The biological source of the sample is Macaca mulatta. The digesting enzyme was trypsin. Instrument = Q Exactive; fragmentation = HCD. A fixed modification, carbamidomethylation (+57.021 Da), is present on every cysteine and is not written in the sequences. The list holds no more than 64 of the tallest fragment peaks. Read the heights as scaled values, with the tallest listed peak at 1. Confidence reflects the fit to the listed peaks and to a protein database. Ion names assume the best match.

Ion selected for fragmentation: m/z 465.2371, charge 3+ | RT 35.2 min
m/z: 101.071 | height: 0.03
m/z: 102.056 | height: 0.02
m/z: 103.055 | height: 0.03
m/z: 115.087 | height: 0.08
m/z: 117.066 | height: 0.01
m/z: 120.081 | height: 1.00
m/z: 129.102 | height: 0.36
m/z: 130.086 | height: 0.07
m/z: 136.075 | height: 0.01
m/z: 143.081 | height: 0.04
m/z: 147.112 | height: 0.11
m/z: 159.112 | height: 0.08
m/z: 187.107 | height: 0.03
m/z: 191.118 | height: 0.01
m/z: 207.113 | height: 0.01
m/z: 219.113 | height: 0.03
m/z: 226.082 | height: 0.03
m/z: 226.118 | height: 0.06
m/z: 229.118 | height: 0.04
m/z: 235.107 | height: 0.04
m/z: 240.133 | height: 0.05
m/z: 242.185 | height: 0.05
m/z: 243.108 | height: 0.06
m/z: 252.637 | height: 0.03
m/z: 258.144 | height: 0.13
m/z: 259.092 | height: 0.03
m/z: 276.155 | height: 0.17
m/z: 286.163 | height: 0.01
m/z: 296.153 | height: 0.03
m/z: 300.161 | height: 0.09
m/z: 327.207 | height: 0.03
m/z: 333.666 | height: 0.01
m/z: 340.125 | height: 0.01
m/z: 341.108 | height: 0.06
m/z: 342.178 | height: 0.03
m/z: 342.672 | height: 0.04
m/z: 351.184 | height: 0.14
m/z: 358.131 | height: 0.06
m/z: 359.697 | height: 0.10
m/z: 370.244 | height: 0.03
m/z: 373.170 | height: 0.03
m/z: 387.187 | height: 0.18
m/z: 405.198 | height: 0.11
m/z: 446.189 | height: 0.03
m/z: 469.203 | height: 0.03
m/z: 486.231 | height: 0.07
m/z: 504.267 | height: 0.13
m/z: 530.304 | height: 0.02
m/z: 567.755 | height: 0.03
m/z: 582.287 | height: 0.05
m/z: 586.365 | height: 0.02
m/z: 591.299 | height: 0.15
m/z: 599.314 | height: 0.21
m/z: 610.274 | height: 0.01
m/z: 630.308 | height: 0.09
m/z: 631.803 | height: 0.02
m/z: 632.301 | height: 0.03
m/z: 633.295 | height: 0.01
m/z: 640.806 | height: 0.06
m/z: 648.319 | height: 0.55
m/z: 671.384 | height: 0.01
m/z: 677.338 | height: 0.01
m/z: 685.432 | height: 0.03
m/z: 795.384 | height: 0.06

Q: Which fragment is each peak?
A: 147.112 -> y1, 276.155 -> y2, 405.198 -> y3, 504.267 -> y4, 252.637 -> y4(2+), 591.299 -> y5, 296.153 -> y5(2+), 648.319 -> y6, 795.384 -> y7, 640.806 -> y11(2+), 242.185 -> b2, 370.244 -> b3, 599.314 -> b5, 300.161 -> b5(2+), 129.102 -> y1-H2O, 130.086 -> y1-NH3, 258.144 -> y2-H2O, 387.187 -> y3-H2O, 630.308 -> y6-H2O, 567.755 -> y10-H2O(2+), 631.803 -> y11-H2O(2+), 632.301 -> y11-NH3(2+), 582.287 -> b5-NH3, 159.112 -> int SV-CO, 187.107 -> int SV, 229.118 -> int VE, 243.108 -> int QN, 259.092 -> int EE, 373.170 -> int GSVE, 486.231 -> int KQND, 101.071 -> Imm-Q, 102.056 -> Imm-E, 120.081 -> Imm-F

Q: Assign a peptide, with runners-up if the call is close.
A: LKQNDFGSVEEK (secure, 99%)

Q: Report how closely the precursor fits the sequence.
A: Using the theoretical m/z of 465.2368, one obtains an error of +0.7 ppm.

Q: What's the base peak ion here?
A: For m/z 120.081, the assignment is Imm-F: the immonium ion of phenylalanine.